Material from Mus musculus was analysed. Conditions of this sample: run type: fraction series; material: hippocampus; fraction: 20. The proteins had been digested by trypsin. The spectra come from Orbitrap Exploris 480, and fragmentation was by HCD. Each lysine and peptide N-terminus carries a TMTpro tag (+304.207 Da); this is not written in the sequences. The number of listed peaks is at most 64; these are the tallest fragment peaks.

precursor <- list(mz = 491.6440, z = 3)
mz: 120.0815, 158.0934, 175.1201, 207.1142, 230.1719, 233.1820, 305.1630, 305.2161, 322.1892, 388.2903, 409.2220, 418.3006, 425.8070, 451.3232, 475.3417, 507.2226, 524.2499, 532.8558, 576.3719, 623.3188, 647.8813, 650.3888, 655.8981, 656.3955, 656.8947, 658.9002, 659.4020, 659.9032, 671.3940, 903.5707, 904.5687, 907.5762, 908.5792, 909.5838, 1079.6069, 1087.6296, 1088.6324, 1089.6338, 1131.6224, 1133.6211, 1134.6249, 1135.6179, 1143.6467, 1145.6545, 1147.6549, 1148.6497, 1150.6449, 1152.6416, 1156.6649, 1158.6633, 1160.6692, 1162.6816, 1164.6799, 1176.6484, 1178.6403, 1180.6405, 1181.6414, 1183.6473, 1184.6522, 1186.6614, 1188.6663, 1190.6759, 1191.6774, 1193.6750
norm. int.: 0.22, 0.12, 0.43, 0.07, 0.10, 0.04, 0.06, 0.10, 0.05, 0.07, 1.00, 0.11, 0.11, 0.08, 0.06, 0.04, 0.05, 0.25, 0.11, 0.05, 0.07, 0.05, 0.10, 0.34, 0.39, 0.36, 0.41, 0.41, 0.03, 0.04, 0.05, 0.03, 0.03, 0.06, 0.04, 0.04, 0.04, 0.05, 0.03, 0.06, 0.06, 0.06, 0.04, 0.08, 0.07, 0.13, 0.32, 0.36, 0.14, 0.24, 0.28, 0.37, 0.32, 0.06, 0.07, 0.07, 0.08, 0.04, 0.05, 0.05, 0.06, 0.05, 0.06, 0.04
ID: LKVDSFR, probability 99%
Modifications: only the fixed ones
Precursor mass error: +6.4 ppm
Share of listed intensity explained: 31%
Bond coverage: 6 of 6
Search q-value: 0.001
Protein: Proteasome activator complex subunit 3 (Psme3, P61290)
Observed mass: 1471.910 Da
Matched peaks: y3+ = 409.2220 | y1+ = 175.1201 | b4++ = 532.8558 | imm(F) = 120.0815 | y1-NH3+ = 158.0934 | b5++ = 576.3719 | b2++ = 425.8070 | b1+ = 418.3006 | whole tag = 305.2161 | b3++ = 475.3417 | y2-NH3+ = 305.1630 | y4+ = 524.2499 | y5+ = 623.3188 | y2+ = 322.1892 | y4-NH3+ = 507.2226